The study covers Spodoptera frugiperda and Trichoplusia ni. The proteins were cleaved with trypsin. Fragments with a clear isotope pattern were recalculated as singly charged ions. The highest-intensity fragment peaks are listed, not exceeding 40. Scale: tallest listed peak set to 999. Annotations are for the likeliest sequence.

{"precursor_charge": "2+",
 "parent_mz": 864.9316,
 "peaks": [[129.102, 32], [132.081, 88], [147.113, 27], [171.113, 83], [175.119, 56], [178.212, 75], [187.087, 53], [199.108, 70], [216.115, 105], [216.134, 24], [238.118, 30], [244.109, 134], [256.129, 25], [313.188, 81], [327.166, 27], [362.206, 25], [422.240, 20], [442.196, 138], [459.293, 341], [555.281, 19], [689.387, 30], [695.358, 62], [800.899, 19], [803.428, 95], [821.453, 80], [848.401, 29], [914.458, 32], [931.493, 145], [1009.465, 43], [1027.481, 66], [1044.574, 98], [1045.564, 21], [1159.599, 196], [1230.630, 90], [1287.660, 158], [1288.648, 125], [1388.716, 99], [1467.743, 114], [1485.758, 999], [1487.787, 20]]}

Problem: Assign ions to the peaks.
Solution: {"147.113": "y1", "459.293": "y4", "689.387": "y6", "803.428": "y7", "931.493": "y8", "1044.574": "y9", "1159.599": "y10", "1230.630": "y11", "1287.660": "y12", "1388.716": "y13", "1485.758": "y14", "244.109": "b2", "129.102": "y1-H2O", "914.458": "y8-NH3", "1467.743": "y14-H2O", "216.115": "a2", "171.113": "internal PT-CO", "199.108": "internal PT", "216.134": "internal SK", "238.118": "internal PTG-H2O", "256.129": "internal PTG", "313.188": "internal PSK", "327.166": "internal PTGA", "442.196": "internal NTEP", "555.281": "internal PTGADI"}

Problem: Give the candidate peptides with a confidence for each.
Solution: GWPTGADIQNTEPSKK
Match probability: 99%